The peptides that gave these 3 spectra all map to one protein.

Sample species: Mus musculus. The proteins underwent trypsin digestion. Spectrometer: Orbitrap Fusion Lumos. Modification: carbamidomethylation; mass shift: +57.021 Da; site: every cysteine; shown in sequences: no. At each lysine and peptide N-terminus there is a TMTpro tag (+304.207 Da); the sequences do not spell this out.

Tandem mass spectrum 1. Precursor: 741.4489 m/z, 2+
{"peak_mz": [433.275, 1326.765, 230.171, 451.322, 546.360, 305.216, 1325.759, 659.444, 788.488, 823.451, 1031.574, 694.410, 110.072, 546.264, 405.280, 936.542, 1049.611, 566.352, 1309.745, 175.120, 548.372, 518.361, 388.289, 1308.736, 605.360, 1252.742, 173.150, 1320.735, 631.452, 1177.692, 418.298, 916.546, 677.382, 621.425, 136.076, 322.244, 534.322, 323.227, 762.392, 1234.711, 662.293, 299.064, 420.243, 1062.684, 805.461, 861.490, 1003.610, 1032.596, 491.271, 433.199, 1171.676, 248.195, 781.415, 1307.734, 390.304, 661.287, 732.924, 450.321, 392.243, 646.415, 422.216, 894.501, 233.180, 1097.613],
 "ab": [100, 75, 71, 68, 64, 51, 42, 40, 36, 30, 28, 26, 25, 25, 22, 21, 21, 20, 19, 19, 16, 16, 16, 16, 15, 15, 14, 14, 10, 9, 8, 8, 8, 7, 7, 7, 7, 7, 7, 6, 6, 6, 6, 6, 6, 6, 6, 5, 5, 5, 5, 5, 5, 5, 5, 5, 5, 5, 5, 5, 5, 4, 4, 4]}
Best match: QIIEQDK (almost certain)
Matched peaks: 451.322 is y1+; 566.352 is y2+; 694.410 is y3+; 823.451 is y4+; 936.542 is y5+; 433.275 is b1+; 546.360 is b2+; 659.444 is b3+; 788.488 is b4+; 916.546 is b5+; 1031.574 is b6+; 677.382 is y3-NH3+; 1032.596 is y6-NH3+; 405.280 is a1+; 518.361 is a2+; 631.452 is a3+; 305.216 is intact tag

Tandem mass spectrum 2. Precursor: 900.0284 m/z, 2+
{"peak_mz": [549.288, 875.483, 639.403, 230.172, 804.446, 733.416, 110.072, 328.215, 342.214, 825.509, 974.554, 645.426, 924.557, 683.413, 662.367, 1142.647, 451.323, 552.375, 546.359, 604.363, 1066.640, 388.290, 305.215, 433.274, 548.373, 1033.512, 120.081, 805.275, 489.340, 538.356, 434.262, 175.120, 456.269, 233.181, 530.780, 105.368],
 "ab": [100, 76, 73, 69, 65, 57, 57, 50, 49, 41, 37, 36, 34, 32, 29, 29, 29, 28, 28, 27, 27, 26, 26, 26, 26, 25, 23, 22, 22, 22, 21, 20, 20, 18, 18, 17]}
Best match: EDLAAAVSVSTK (almost certain)
Matched peaks: 451.323 is y1+; 552.375 is y2+; 639.403 is y3+; 825.509 is y5+; 924.557 is y6+; 1066.640 is y8+; 683.413 is y11++; 434.262 is b1+; 549.288 is b2+; 662.367 is b3+; 733.416 is b4+; 804.446 is b5+; 875.483 is b6+; 974.554 is b7+; 1142.647 is b9-H2O+; 305.215 is intact tag

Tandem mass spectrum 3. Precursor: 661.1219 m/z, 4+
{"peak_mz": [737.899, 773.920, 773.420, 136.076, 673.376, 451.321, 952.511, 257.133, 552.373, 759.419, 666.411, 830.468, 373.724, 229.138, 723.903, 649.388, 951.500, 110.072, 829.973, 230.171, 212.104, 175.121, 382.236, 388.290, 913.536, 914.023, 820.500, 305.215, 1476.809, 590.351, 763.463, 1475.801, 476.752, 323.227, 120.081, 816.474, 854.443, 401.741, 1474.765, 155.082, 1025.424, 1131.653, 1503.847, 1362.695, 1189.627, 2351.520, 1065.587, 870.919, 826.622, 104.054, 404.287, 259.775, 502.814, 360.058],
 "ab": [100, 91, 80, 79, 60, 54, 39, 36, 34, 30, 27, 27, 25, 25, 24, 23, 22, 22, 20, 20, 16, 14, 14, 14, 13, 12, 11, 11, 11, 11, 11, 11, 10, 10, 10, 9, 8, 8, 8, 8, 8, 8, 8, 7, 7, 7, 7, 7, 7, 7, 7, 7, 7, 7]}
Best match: VFLRPSPEDEAIYGPNTK (almost certain)
Matched peaks: 451.321 is y1+; 552.373 is y2+; 666.411 is y3+; 763.463 is y4+; 382.236 is y4++; 404.287 is b1+; 502.814 is b6++; 673.376 is b9++; 1474.765 is b10+; 737.899 is b10++; 773.420 is b11++; 649.388 is y3-NH3+; 373.724 is y4-NH3++; 401.741 is y5-H2O++; 155.082 is internal GP; 212.104 is internal PN; 120.081 is immonium F; 136.076 is immonium Y; 305.215 is intact tag; 773.920 is b11++ isotope

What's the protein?
Tight junction protein 2 (Tjp2, Q9Z0U1).

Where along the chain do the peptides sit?
VFLRPSPEDEAIYGPNTK (474-491), EDLAAAVSVSTK (686-697), QIIEQDK (763-769).

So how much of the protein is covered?
The sequence coverage is 37 of 1167 residues, equal to 3%.